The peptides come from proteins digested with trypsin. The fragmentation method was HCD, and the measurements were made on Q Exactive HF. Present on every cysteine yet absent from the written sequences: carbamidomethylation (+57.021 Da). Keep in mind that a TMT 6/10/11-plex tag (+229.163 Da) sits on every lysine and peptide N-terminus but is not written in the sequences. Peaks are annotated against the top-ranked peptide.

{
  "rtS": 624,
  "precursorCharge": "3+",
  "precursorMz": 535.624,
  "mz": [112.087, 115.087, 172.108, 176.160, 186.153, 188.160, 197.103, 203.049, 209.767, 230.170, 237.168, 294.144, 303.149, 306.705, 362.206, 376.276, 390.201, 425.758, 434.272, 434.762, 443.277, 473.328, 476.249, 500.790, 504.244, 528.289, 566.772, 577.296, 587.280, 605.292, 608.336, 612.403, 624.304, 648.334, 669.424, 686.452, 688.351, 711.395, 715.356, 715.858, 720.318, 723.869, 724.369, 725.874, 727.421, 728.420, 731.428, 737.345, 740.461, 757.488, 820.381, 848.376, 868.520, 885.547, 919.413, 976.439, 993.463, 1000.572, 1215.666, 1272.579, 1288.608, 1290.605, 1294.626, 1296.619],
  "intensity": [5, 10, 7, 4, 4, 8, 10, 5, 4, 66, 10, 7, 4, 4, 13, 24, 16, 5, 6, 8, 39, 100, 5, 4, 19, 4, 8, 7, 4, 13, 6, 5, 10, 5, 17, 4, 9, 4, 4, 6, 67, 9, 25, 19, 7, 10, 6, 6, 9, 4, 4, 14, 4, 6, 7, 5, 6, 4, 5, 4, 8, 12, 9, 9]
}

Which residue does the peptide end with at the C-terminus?
Lysine [K].

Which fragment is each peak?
{"y1": 376.276, "y2": 473.328, "y2^2": 237.168, "y4": 686.452, "y5": 757.488, "y6": 885.547, "y6^2": 443.277, "y7": 1000.572, "y7^2": 500.790, "y9": 1215.666, "y9^2": 608.336, "b1": 390.201, "b2": 504.244, "b3": 605.292, "b4": 720.318, "b5": 848.376, "b6": 919.413, "b7": 976.439, "b8^2": 566.772, "y3-NH3": 612.403, "y3-NH3^2": 306.705, "y4-NH3": 669.424, "y5-NH3": 740.461, "y6-NH3": 868.520, "y6-NH3^2": 434.762, "b3-H2O": 587.280, "a1": 362.206, "a2": 476.249, "a3": 577.296, "a5": 820.381, "Imm-R-NH3": 112.087, "intact tag": 230.170}

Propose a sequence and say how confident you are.
CNTDQAGRPK [secure, 99%]

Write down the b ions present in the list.
b1, b2, b3, b4, b5, b6, b7 and b8.

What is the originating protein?
DNA replication licensing factor MCM5 (MCM5, P33992), residues 197 to 206.